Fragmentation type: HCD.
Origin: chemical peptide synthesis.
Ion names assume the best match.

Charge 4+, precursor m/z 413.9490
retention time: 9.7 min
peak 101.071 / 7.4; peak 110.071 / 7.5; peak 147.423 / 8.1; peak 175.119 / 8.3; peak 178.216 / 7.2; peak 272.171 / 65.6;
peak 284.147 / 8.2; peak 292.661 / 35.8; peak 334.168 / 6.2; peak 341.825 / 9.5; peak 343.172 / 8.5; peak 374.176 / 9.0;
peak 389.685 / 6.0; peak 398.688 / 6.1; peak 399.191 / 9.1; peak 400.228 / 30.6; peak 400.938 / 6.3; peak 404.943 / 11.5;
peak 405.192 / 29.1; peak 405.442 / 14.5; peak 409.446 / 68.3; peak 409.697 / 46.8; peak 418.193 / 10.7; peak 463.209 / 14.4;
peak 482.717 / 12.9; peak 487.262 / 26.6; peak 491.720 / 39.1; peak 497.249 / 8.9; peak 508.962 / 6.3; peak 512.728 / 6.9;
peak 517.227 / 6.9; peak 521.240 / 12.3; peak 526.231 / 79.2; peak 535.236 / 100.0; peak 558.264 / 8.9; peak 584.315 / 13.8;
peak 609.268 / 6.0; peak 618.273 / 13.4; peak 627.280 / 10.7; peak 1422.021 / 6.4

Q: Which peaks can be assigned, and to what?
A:
imm. Q 101.071
imm. H 110.071
y1 175.119
y2 272.171
y5-NH3^2+ 284.147
y5^2+ 292.661
b3 343.172
b8-H2O^2+ 389.685
b8^2+ 398.688
y3 400.228
prec-H2O^4+ 409.446
prec-H2O^4+ 13C 409.697
b9^2+ 463.209
b10-H2O^2+ 482.717
y4 487.262
b10^2+ 491.720
b11-H2O^2+ 526.231
b11^2+ 535.236
b6 558.264
y5 584.315
b13-H2O^2+ 618.273
b13^2+ 627.280

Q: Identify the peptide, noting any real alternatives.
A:
1. RADAGSHTEGSPSQPR (confidence 0.99)

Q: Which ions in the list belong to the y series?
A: y1, y2, y3, y4 and y5.

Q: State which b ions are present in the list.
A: b3, b6, b8, b9, b10, b11 and b13.

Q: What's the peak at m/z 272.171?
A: m/z 272.171 corresponds to y2, i.e. the last 2 residues (PR), charge 1+.